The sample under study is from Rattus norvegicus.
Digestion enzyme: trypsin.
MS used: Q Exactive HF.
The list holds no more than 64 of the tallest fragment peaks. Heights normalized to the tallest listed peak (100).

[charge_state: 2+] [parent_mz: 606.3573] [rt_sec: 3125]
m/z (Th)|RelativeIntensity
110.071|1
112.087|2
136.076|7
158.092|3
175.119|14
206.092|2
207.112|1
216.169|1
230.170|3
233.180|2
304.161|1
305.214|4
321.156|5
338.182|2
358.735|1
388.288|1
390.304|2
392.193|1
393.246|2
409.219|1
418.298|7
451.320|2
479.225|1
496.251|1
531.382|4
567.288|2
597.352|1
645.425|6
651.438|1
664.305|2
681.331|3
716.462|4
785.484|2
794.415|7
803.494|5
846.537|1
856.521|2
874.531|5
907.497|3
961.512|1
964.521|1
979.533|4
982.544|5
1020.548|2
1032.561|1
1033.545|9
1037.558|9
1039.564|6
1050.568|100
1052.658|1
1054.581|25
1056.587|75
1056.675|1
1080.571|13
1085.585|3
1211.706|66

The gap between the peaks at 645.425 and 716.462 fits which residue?
A residue mass of 71.037, that of alanine (A), matches the observed gap of 71.037.

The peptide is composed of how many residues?
Peptide length = 8 residues.

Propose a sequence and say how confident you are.
[+304.2071]-LLNASAYR
Match probability: 99%
Lower-ranked matches: n/a

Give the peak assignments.
112.087 [immonium R-NH3], 136.076 [immonium Y], 158.092 [y1-NH3], 175.119 [y1], 305.214 [cleaved tag], 321.156 [y2-NH3], 338.182 [y2], 390.304 [a1], 392.193 [y3-NH3], 409.219 [y3], 418.298 [b1], 479.225 [y4-NH3], 496.251 [y4], 531.382 [b2], 567.288 [y5], 597.352 [p-H2O^2+], 645.425 [b3], 664.305 [y6-NH3], 681.331 [y6], 716.462 [b4], 785.484 [b5-H2O], 794.415 [y7], 803.494 [b5], 846.537 [a6], 856.521 [b6-H2O], 874.531 [b6], 1211.706 [p]

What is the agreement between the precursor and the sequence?
The calculated value is m/z 606.3570, and the resulting error is +0.5 ppm.